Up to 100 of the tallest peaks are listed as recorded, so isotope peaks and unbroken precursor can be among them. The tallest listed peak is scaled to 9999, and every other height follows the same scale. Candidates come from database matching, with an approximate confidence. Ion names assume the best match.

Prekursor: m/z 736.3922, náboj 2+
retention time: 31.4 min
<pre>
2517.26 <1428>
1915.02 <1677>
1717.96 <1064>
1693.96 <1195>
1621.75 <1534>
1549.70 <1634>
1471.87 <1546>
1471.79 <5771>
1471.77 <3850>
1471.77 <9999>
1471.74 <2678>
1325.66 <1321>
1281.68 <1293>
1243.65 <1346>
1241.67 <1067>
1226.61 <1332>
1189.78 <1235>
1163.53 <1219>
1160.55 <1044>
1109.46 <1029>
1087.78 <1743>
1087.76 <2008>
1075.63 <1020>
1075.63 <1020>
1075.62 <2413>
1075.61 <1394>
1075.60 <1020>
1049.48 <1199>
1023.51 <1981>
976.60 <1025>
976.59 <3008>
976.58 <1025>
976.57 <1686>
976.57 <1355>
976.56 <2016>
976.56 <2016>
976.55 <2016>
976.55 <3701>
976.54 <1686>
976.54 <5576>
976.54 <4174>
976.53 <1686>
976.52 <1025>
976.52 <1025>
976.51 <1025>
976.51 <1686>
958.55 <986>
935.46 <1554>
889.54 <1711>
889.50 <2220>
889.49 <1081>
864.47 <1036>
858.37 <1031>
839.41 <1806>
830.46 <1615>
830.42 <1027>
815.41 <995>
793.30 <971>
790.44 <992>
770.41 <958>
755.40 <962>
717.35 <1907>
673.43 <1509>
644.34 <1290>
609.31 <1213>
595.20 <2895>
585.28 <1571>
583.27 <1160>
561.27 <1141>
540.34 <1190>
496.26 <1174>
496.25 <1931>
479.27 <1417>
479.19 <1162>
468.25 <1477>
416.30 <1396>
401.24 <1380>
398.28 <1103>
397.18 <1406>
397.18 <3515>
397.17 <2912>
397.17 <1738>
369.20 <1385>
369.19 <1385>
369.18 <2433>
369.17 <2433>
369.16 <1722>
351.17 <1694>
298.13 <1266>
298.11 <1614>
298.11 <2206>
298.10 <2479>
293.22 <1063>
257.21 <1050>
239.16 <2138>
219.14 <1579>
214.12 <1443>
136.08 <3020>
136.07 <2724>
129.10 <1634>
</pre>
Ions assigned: 416.30 = y(4) | 673.43 = y(6) | 889.50 = y(8) | 976.55 = y(9) | 1075.62 = y(10) | 298.11 = b(3) | 397.17 = b(4) | 496.25 = b(5) | 583.27 = b(6) | 1226.61 = b(12) | 1325.66 = b(13) | 129.10 = y(1)-H2O | 398.28 = y(4)-H2O | 958.55 = y(9)-H2O | 1471.79 = precursor
Possible identities:
1. (-17.03)-QGEVVSCLEKGLVK	0.90
Modified residues: cyclisation to pyroglutamate on the N-terminus
Error: -3.6 ppm
Explained intensity: 18%
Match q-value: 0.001
Species: Homo sapiens

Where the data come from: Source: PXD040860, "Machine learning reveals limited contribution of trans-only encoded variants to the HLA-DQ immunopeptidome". Derived from Homo sapiens. Protease: none. Source instrument: TripleTOF 5600.